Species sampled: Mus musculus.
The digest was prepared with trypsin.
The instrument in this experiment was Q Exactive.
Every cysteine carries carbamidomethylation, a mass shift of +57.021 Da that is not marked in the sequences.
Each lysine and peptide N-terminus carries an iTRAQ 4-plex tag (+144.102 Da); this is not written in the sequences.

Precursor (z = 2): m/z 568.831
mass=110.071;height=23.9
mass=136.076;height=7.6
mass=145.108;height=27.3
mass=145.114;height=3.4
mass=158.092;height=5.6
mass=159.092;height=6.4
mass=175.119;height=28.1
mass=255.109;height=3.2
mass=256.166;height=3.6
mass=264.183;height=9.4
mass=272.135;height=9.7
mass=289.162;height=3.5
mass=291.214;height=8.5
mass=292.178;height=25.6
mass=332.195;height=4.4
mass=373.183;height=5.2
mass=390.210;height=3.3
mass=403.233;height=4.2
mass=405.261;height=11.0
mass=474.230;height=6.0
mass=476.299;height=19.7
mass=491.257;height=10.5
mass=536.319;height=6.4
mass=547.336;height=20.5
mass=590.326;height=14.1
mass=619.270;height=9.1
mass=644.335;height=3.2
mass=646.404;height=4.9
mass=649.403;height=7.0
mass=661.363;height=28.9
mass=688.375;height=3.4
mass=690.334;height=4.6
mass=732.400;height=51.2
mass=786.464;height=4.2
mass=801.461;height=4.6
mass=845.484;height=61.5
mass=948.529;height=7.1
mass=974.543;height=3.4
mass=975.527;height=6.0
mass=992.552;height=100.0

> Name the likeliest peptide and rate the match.
FLAAVTTNR
Estimated confidence: almost certain, 99%
Next best: n/a

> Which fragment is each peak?
845.48 (y(8)) | 732.40 (y(7)) | 661.36 (y(6)) | 175.12 (y(1)) | 145.11 (whole tag) | 292.18 (b(1)) | 547.34 (b(4)) | 476.30 (b(3)) | 590.33 (y(5)) | 405.26 (b(2)) | 491.26 (y(4)) | 272.14 (y(2)-NH3) | 264.18 (a(1)) | 474.23 (y(4)-NH3) | 158.09 (y(1)-NH3) | 373.18 (y(3)-NH3) | 646.40 (b(5)) | 256.17 (int LAA) | 289.16 (y(2)) | 390.21 (y(3)) | 644.34 (y(6)-NH3)

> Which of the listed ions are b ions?
b1, b2, b3, b4 and b5.

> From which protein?
NADPH--cytochrome P450 reductase (Por, P37040), residues 282 to 290.

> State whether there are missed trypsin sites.
No, none.